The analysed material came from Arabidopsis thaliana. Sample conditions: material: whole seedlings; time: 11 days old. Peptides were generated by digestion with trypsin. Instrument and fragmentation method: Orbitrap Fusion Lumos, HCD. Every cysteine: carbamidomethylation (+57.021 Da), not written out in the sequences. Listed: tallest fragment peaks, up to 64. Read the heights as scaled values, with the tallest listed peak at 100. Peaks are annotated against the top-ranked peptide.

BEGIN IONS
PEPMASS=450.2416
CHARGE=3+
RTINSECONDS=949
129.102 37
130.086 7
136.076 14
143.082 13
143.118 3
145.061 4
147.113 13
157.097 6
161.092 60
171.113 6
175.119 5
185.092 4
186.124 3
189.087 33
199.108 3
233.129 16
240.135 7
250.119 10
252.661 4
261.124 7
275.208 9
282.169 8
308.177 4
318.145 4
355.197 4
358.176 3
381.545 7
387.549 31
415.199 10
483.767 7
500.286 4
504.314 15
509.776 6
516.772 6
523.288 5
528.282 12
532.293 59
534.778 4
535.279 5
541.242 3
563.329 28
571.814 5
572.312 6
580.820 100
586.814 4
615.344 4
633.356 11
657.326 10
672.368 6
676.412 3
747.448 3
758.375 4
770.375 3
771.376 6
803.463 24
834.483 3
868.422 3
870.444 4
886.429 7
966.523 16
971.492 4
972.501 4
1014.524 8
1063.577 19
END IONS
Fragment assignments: y1 +K at 147.113, y2 +K at 275.208, y4 +TQ at 504.314, y4(2+) at 252.661, y5 +E at 633.356, y7 +GL at 803.463, y8 +Y at 966.523, y8(2+) at 483.767, y9 +P at 1063.577, y9(2+) at 532.293, y9(3+) at 355.197, y10(2+) +P at 580.820, y10(3+) at 387.549, b2 +TS at 189.087, y1-H2O at 129.102, y1-NH3 at 130.086, y5-H2O at 615.344, y5-H2O(2+) at 308.177, y9-H2O(2+) at 523.288, y10-H2O(2+) at 571.814, y10-NH3(2+) at 572.312, a2 at 161.092, internal GL-CO at 143.118, internal SP-CO at 157.097, internal GL at 171.113, internal SP at 185.092, internal PY-CO at 233.129, internal PY at 261.124, internal PYG at 318.145, internal PPY at 358.176, internal PPYG at 415.199, internal PPYGL at 528.282, internal PPYGLE at 657.326, imm. Y at 136.076
Proposed peptide: TSPPYGLETQKK
Posterior probability: 99%
Next best: n/a
Chemical formula: C60H97N15O20
Monoisotopic mass: 1347.7034 Da
Precursor mass error: -0.3 ppm
Backbone bonds with an ion: 8 of 11
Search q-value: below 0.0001
Precursor neutral mass: 1347.703 Da